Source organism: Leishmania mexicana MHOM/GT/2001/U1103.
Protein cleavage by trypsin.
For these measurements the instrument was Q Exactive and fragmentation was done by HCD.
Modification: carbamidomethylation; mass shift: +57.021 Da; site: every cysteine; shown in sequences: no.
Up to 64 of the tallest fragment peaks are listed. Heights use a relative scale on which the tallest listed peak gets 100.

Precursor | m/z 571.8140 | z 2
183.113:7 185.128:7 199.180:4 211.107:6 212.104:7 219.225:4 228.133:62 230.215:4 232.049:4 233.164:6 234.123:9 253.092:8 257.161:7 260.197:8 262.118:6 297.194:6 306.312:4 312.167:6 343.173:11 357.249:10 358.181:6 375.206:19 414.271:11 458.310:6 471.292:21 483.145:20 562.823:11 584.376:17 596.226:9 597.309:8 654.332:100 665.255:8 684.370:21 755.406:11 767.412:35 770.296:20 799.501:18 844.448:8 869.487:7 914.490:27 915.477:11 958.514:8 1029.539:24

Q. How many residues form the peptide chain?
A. A total of 11 residues.

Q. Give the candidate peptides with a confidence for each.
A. {"IANEMLGGPLK": "fairly high", "INFIGGPGGPGR via the M+1 peak": "very low"}

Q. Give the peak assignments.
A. 260.197 (y(2)), 357.249 (y(3)), 414.271 (y(4)), 471.292 (y(5)), 584.376 (y(6)), 1029.539 (y(10)), 185.128 (b(2)), 654.332 (b(6)-H2O), 212.104 (int GGP), 228.133 (int LGG)
Apparently also in the isolation window: RADLVEAIVR (2+), giving 343.173 (b(3)), 458.310 (y(4)), 684.370 (b(6)), 755.406 (b(7)), 799.501 (y(7))